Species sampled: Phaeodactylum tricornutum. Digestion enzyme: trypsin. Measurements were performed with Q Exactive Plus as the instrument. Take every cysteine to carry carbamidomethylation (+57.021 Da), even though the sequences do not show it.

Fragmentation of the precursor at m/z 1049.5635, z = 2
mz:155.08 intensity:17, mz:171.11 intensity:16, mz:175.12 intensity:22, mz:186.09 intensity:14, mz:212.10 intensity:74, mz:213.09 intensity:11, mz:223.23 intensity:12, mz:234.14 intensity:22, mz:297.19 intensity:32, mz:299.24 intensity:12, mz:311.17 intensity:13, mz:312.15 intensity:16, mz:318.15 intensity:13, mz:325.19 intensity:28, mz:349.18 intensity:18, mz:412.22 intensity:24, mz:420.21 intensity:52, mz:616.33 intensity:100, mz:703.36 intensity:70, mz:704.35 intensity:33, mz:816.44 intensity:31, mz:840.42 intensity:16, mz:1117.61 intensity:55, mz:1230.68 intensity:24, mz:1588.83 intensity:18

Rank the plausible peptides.
1) PGGLSVGNWISTLLSPVDASK 99%

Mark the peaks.
155.08 -> b2, 171.11 -> internal-GL, 212.10 -> b3, 234.14 -> y2, 297.19 -> a4, 312.15 -> internal-PVD, 325.19 -> b4, 412.22 -> b5, 420.21 -> y4, 616.33 -> y6, 703.36 -> y7, 816.44 -> y8, 1117.61 -> y11, 1230.68 -> y12

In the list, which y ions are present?
y2, y4, y6, y7, y8, y11 and y12.